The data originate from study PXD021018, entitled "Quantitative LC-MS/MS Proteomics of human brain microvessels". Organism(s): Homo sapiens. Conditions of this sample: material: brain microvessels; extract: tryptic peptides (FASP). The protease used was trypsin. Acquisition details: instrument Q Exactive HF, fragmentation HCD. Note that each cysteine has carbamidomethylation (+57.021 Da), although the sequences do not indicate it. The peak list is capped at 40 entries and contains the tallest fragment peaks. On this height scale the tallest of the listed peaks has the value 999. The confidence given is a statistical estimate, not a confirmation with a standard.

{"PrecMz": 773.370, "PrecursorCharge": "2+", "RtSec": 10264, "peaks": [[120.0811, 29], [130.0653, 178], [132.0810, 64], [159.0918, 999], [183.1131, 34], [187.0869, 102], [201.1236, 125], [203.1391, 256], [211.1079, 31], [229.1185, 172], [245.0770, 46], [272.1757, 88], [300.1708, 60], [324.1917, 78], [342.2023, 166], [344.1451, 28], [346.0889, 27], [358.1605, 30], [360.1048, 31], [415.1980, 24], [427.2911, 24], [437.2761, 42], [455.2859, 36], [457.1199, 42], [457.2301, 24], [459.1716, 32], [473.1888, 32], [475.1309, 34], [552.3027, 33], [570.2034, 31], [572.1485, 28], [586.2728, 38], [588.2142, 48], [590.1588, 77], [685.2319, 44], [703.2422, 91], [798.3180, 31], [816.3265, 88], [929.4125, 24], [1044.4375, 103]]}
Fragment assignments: {"203.1391": "y(2) +IA", "229.1185": "b(2) +EV", "342.2023": "b(3) +L", "455.2859": "b(4) +L", "929.4125": "b(8)", "1044.4375": "b(9) +D", "211.1079": "b(2)-H2O", "324.1917": "b(3)-H2O", "437.2761": "b(4)-H2O", "552.3027": "b(5)-H2O", "201.1236": "a(2)", "427.2911": "a(4)", "245.0770": "internal DE", "272.1757": "internal LW-CO", "300.1708": "internal LW", "344.1451": "internal DDL", "346.0889": "internal DDD", "358.1605": "internal LDE", "360.1048": "internal DED", "415.1980": "internal DLW", "459.1716": "internal DDDL", "473.1888": "internal LDED", "475.1309": "internal DEDD", "159.0918": "W immonium"}
Rank 1: EVLLDEDDDLWIA - very strong, 99%
Modified residues: none
Calculated monoisotopic mass: 1544.7246 Da
Matched intensity: 73%
Species: Homo sapiens
Order not fixed by the main ion series: E1-V2, D5-D8, L10-W11, I12-A13